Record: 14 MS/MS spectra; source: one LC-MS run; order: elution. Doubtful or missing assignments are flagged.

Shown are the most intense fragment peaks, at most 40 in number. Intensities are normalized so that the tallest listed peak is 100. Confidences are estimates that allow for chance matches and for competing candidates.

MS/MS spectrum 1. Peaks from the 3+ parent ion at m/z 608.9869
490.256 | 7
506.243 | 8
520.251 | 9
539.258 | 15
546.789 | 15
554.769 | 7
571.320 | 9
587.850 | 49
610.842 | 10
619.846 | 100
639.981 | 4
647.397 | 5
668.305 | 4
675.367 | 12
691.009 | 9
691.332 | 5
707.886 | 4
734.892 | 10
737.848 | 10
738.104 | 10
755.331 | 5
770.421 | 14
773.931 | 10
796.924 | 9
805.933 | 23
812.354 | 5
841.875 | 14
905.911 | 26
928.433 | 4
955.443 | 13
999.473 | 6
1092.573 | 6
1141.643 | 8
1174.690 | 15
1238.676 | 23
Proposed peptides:
1. DVAATEPPM[Oxidation]HLHHLLK | 0.90
Mass error: +2.0 ppm
Explained intensity: 60%
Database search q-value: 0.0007
Peaks accounted for:
* 647.397 = y5
* 1141.643 = y9
* 571.320 = y9²⁺
* 1238.676 = y10
* 619.846 = y10²⁺
* 734.892 = y12²⁺
* 770.421 = y13²⁺
* 805.933 = y14²⁺
* 1174.690 = y10-CH4SO
* 587.850 = y10-CH4SO²⁺
* 675.367 = y11-H2O²⁺
* 773.931 = y14-CH4SO²⁺
* 796.924 = y14-H2O²⁺

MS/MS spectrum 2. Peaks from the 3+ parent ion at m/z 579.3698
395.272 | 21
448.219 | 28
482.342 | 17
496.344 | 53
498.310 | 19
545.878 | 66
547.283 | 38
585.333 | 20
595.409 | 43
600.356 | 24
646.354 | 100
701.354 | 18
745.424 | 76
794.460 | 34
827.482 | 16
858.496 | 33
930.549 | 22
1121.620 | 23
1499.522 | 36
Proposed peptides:
1. VRPVKKVALVVVTGDR | 0.90
Mass error: +2.5 ppm
Explained intensity: 67%
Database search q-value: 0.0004
Peaks accounted for:
* 448.219 = y4
* 547.283 = y5
* 646.354 = y6
* 745.424 = y7
* 858.496 = y8
* 496.344 = b9²⁺
* 545.878 = b10²⁺
* 595.409 = b11²⁺
* 395.272 = b7-H2O²⁺

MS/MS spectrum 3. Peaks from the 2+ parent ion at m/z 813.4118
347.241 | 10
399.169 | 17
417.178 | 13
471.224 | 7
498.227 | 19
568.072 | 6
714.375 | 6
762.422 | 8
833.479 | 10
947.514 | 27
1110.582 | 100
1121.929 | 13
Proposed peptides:
1. SNNTVYNATASGIVSK | 0.90
Mass error: +2.1 ppm
Explained intensity: 83%
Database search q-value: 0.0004
Protein match: Cytochrome f (petA, A0A8F5V9E3)
Peaks accounted for:
* 762.422 = y8
* 833.479 = y9
* 947.514 = y10
* 1110.582 = y11
* 417.178 = b4
* 399.169 = b4-H2O
* 498.227 = b5-H2O

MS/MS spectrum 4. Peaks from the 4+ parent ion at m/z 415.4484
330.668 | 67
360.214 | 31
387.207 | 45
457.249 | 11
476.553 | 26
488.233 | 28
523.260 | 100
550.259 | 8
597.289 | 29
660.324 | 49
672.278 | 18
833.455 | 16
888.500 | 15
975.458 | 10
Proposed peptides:
1. DVNHFASDIHYQGR | 0.90
Mass error: +2.9 ppm
Explained intensity: 78%
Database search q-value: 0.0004
Peaks accounted for:
* 523.260 = y4
* 660.324 = y5
* 330.668 = y5²⁺
* 387.207 = y6²⁺
* 975.458 = y8
* 488.233 = y8²⁺
* 597.289 = y10²⁺
* 476.553 = b12³⁺

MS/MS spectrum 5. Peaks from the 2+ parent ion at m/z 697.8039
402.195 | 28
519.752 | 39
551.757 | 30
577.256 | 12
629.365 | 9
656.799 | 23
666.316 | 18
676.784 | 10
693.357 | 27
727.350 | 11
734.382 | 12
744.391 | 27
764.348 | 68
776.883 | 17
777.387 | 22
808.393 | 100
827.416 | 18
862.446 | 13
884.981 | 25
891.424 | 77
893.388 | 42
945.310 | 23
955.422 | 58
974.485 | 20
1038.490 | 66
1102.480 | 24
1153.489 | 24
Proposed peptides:
1. EYFM[Oxidation]DNM[Oxidation]IATK | 0.90
Mass error: +2.8 ppm
Explained intensity: 57%
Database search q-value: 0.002
Peaks accounted for:
* 693.357 = y6
* 808.393 = y7
* 955.422 = y8
* 1102.480 = y9
* 551.757 = y9²⁺
* 629.365 = y6-CH4SO
* 744.391 = y7-CH4SO
* 891.424 = y8-CH4SO
* 1038.490 = y9-CH4SO
* 519.752 = y9-CH4SO²⁺
* 945.310 = b7-H2O

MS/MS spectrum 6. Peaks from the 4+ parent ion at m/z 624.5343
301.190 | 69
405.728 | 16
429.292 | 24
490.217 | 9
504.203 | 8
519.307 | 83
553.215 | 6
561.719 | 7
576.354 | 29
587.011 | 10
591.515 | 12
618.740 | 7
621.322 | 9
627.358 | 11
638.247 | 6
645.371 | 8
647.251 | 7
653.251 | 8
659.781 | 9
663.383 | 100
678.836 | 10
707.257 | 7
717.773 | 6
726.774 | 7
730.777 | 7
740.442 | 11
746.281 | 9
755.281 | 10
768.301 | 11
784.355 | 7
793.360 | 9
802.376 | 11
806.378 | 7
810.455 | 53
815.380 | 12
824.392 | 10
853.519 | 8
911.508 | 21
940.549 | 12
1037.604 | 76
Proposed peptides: unknown

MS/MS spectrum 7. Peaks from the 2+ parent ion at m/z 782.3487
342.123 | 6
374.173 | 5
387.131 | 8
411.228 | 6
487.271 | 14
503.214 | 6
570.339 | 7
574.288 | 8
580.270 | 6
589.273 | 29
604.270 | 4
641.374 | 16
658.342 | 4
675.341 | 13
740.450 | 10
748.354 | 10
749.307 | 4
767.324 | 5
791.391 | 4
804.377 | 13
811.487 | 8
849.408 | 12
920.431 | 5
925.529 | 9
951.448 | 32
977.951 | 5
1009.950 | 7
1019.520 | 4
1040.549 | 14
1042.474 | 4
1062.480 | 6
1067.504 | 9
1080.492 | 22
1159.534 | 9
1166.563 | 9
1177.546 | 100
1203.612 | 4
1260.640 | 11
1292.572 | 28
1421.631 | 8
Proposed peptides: no confident match
Part of the spectrum fits: GGSTGYDNAVALPAGGR, 2+, precursor 781.88. Ions: y6 570.339, y7 641.374, y11 1040.549, y12 1203.612, y13 1260.640

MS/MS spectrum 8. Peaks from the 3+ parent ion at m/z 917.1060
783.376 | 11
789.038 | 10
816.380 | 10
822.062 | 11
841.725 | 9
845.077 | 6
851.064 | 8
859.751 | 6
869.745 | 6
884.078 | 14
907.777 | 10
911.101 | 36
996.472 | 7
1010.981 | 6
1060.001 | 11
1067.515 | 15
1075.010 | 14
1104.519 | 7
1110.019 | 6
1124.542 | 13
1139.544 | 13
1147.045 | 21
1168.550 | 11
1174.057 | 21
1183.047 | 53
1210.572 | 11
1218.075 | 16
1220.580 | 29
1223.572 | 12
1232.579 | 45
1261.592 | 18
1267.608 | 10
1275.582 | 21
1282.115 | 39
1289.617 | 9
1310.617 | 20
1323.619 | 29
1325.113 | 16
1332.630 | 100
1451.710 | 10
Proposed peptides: no reliable match

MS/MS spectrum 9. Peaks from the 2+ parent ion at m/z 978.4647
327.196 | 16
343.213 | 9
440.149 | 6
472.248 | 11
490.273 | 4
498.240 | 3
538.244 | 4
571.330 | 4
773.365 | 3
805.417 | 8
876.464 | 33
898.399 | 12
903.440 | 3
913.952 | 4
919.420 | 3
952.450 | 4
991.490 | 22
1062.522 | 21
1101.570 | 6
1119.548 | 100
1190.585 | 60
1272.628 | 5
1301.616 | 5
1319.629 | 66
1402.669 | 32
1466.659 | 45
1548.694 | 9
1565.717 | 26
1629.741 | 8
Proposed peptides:
1. VNLYM[Oxidation]EAGADASFVEAPR | 0.99
Mass error: +2.7 ppm
Explained intensity: 81%
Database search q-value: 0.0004
Protein match: Carboxyvinyl-carboxyphosphonate phosphorylmutase, chloroplastic (At1g77060, O49290)
Peaks accounted for:
* 343.213 = y3
* 472.248 = y4
* 571.330 = y5
* 805.417 = y7
* 876.464 = y8
* 991.490 = y9
* 1062.522 = y10
* 1119.548 = y11
* 1190.585 = y12
* 1319.629 = y13
* 1466.659 = y14
* 1629.741 = y15
* 490.273 = b4
* 1301.616 = y13-H2O
* 1402.669 = y14-CH4SO
* 440.149 = int(YM[Oxidation]E)

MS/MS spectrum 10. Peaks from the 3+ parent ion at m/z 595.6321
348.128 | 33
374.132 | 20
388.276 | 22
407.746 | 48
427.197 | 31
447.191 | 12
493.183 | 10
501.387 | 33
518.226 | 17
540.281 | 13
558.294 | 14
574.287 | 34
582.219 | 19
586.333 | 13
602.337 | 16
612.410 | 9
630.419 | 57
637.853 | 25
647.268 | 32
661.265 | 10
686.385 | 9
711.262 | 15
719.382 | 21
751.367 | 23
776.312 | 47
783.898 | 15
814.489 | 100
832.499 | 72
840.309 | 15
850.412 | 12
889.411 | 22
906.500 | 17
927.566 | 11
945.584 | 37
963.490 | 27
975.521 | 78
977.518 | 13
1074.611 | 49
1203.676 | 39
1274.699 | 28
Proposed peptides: none found

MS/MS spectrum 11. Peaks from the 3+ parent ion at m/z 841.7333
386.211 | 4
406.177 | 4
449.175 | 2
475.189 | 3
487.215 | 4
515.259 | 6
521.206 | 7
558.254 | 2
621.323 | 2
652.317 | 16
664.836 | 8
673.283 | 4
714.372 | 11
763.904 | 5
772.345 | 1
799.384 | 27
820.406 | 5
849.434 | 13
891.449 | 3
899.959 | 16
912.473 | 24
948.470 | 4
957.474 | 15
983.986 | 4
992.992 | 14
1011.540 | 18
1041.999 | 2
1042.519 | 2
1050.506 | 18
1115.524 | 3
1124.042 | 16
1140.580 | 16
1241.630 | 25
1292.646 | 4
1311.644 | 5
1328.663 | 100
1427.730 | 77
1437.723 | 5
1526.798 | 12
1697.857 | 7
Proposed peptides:
1. EFFDADTGNVVSTEVIFHENPR | 0.99
Mass error: +2.6 ppm
Explained intensity: 93%
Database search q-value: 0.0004
Peaks accounted for:
* 515.259 = y4
* 652.317 = y5
* 799.384 = y6
* 912.473 = y7
* 1011.540 = y8
* 1140.580 = y9
* 1241.630 = y10
* 621.323 = y10²⁺
* 1328.663 = y11
* 664.836 = y11²⁺
* 1427.730 = y12
* 714.372 = y12²⁺
* 1526.798 = y13
* 763.904 = y13²⁺
* 1697.857 = y15
* 849.434 = y15²⁺
* 899.959 = y16²⁺
* 957.474 = y17²⁺
* 992.992 = y18²⁺
* 1050.506 = y19²⁺
* 1124.042 = y20²⁺
* 1311.644 = y11-NH3
* 891.449 = y16-NH3²⁺
* 948.470 = y17-H2O²⁺
* 983.986 = y18-H2O²⁺
* 1041.999 = y19-NH3²⁺
* 1115.524 = y20-NH3²⁺
* 406.177 = b3-H2O
* 521.206 = b4-H2O

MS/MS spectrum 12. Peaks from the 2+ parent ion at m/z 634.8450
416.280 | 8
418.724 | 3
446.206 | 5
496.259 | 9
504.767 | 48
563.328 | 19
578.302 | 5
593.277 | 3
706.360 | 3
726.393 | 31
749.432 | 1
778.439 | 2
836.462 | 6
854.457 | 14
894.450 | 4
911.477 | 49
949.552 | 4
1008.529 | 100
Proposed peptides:
1. IFPGQYFLAGR | 0.99
Mass error: +3.2 ppm
Explained intensity: 92%
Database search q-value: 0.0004
Peaks accounted for:
* 563.328 = y5
* 726.393 = y6
* 854.457 = y7
* 911.477 = y8
* 1008.529 = y9
* 504.767 = y9²⁺
* 578.302 = y10²⁺
* 706.360 = b6
* 894.450 = y8-NH3
* 496.259 = y9-NH3²⁺
* 446.206 = int(PGQY)
* 593.277 = int(PGQYF)

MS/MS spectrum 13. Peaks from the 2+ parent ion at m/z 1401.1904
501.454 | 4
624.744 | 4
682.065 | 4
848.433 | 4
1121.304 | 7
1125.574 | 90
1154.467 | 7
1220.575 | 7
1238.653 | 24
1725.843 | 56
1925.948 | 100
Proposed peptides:
1. AAFDSVDGISIGSLDDIPGTSVTNFFR | 0.60
Peaks accounted for:
* 1125.574 = y10
* 1238.653 = y11
* 1725.843 = y16
* 1925.948 = y18
* 1220.575 = b13

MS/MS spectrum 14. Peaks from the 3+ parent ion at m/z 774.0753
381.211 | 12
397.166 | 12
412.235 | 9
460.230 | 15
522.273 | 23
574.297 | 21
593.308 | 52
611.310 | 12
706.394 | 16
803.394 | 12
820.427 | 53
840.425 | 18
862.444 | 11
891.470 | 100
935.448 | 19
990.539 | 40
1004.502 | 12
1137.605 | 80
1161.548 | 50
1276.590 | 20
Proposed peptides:
1. ETPSPVPTFNLFVANLAFEAR | 0.90
Mass error: +6.1 ppm
Explained intensity: 68%
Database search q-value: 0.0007
Peaks accounted for:
* 522.273 = y4
* 593.308 = y5
* 706.394 = y6
* 820.427 = y7
* 891.470 = y8
* 990.539 = y9
* 1137.605 = y10
* 611.310 = b6
* 803.394 = y7-NH3
* 397.166 = b4-H2O

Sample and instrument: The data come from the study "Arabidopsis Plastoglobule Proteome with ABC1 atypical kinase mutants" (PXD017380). The sample under study is from Arabidopsis thaliana. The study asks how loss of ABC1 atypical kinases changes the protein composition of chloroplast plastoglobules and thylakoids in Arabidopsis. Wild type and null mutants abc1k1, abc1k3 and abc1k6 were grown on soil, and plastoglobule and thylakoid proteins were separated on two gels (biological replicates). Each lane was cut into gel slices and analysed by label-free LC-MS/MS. The protease here was trypsin. Instrument: Q Exactive.